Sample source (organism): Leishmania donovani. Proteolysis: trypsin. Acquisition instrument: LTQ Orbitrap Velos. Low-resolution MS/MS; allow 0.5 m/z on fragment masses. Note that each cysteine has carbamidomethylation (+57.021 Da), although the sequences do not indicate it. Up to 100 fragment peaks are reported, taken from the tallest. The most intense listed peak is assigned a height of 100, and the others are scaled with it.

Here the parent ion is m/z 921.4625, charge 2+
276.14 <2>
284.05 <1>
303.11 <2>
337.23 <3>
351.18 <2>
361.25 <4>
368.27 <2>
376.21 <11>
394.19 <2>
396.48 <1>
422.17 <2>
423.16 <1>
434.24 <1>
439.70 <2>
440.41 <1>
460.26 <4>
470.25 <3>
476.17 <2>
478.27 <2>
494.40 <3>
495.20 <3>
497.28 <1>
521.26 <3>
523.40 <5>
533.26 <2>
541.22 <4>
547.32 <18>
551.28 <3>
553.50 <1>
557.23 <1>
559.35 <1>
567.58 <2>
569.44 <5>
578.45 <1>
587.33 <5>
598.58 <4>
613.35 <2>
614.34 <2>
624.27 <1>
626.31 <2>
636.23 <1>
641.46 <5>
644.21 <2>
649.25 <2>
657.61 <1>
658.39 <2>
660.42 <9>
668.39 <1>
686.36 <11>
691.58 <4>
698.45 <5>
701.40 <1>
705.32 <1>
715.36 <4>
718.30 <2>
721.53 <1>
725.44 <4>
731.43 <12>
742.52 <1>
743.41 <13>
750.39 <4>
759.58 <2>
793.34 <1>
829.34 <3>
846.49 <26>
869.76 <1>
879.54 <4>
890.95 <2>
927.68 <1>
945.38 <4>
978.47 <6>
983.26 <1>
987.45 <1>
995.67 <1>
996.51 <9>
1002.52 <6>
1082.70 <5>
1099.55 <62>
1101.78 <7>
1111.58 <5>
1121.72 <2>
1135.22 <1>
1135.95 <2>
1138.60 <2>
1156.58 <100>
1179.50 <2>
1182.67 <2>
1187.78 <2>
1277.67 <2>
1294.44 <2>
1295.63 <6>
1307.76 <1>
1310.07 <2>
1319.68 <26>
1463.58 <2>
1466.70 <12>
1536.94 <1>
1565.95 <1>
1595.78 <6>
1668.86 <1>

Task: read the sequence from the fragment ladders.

The precursor ion (m/z 921.4625, charge 2+) has a neutral mass of 1840.910 Da.

y series, reading in from the C-terminus, initial value water plus a proton (19.018):
y 361.25: +342.23 = a gap that may be R + W (this step gives no order)
y 460.26: +99.01 = V
y 547.32: +87.06 = S
y 660.42: +113.10 = L/I
y 731.43: +71.01 = A
y 846.49: +115.06 = D
y 945.38: +98.89 = V
y 1002.52: +57.14 = G
y 1099.55: +97.03 = P
y 1156.58: +57.03 = G
y 1319.68: +163.10 = Y
y 1466.70: +147.02 = F
y 1595.78: +129.08 = E
Last y -> MH+ (whole peptide): 246.14 = a gap that may be D + M, or F + V, or M(+15.99) + V (this step gives no order)

b series, read from the N-terminus, beginning at a proton (1.007):
b 376.21: +375.20 = residues not identified by this step
b 523.40: +147.19 = F
b 686.36: +162.96 = Y
b 743.41: +57.05 = G
b 996.51: +253.10 = a gap that may be P + R (this step gives no order)
b 1111.58: +115.07 = D
b 1182.67: +71.09 = A
b 1295.63: +112.96 = L/I

These singly charged ions give only part of the sequence: <gap 246.14>EFYGPGVDALSV<gap 342.23>. I and L are not distinguished.

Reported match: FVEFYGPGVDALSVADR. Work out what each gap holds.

- FV: calculated 246.137, observed 246.14
- ADR: calculated 342.165, observed 342.23
The whole peptide comes to 1840.900 Da, against 1840.910 measured.

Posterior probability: 99%
What each peak is:
361.25 → y3
376.21 → b3
460.26 → y4
523.40 → b4
547.32 → y5
658.39 → a5
660.42 → y6
686.36 → b5
715.36 → a6
725.44 → b6-H2O
731.43 → y7
743.41 → b6
829.34 → y8-NH3
846.49 → y8
879.54 → b8-H2O
945.38 → y9
978.47 → b9-H2O
996.51 → b9
1002.52 → y10
1099.55 → y11
1111.58 → b10
1138.60 → y12-H2O
1156.58 → y12
1182.67 → b11
1277.67 → b12-H2O
1295.63 → b12
1319.68 → y13
1466.70 → y14
1595.78 → y15